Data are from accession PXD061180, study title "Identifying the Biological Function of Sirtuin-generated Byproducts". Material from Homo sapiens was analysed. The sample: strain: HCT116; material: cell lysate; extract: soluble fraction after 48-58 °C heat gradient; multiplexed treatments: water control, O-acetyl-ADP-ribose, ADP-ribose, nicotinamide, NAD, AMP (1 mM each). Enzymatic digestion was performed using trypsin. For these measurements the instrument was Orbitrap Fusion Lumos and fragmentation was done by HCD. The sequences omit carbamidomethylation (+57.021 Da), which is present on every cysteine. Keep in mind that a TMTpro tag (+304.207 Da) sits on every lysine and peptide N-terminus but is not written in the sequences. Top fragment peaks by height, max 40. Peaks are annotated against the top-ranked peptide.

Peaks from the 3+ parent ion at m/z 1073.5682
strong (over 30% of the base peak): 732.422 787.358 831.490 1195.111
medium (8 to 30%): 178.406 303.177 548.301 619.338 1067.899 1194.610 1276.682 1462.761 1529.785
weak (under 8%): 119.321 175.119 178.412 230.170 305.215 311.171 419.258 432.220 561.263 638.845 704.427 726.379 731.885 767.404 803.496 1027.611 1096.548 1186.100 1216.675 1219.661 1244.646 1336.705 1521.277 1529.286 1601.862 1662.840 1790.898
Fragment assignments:
175.119: y1
303.177: y2
305.215: intact tag
311.171: int PVN
419.258: b1
432.220: y3
548.301: b2
561.263: y4
619.338: b3
638.845: y8²⁺
704.427: a4
731.885: y9²⁺
732.422: b4
767.404: y10²⁺
787.358: y6
803.496: a5
831.490: b5
1027.611: b7
1067.899: parent-NH3³⁺
1096.548: y16²⁺
1186.100: y18-NH3²⁺
1194.610: y18²⁺
1195.111: y18²⁺+i
1216.675: b17²⁺
1219.661: y7
1276.682: y8
1462.761: y9
1662.840: y11
1790.898: y12
Best match: NEALVPVNSSLQEAWGKPEEEQR - 0.99
Elemental formula: C128[13C]14H226N34[15N]4O46; Calculated monoisotopic mass: 3217.6865 Da; Precursor mass error: -1.1 ppm; Matched intensity: 85%; Protein: FYVE and coiled-coil domain-containing protein 1 (FYCO1, Q9BQS8); Protein positions: 571-593; Protein's organism: Homo sapiens; Observed mass: 3217.683 Da; Residues the ladder does not order: P6-V7, N8-L11, P18-E19